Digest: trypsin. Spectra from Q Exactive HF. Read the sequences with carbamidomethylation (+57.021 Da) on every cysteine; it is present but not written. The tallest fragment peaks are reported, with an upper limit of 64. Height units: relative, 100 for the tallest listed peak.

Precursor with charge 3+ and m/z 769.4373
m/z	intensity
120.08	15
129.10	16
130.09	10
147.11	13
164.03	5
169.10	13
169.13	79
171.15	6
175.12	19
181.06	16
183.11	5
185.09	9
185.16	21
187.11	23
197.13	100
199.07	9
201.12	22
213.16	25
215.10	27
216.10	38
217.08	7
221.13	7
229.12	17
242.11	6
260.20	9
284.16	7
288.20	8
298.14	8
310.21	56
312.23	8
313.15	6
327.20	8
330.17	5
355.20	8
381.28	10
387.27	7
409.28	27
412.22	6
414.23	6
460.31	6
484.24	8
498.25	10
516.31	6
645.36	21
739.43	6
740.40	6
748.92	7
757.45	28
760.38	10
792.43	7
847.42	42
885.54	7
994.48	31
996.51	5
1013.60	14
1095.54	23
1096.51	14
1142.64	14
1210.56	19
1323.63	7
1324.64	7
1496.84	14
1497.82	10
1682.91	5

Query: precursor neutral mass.
The neutral mass is 2305.290 Da, from (m/z − 1.00728) × 3.

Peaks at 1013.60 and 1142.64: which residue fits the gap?
The gap is 129.04, which matches glutamate (E), residue mass 129.04.

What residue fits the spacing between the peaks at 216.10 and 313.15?
Peak-to-peak difference 97.05; matches proline (P), residue mass 97.05.

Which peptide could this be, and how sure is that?
SQPVIVVSPSGIEGAKPAESLIK - very strong

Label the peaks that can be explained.
ion	m/z
y1-H2O	129.10
y1-NH3	130.09
y1	147.11
b2-NH3	199.07
b2	216.10
PSG internal	242.11
y2	260.20
VSP internal	284.16
PAE internal	298.14
PVI internal	310.21
VIV internal	312.23
b3	313.15
ESL internal	330.17
PSGI internal	355.20
PVIV internal	409.28
b4	412.22
y4	460.31
PSGIE internal	484.24
PAESL internal	498.25
y7-H2O	739.43
y15-NH3++	740.40
y15++	748.92
y7	757.45
y16++	792.43
y8	885.54
y10	1013.60
y11	1142.64
y15	1496.84
Probably mixed in: VDLDTFSDEEVLR (2+, m/z 769.37): y1 175.12, b2 215.10, y2 288.20, y3 387.27, y4 516.31, y5 645.36, y6 760.38, y7 847.42, y8 994.48, y9 1095.54, y10 1210.56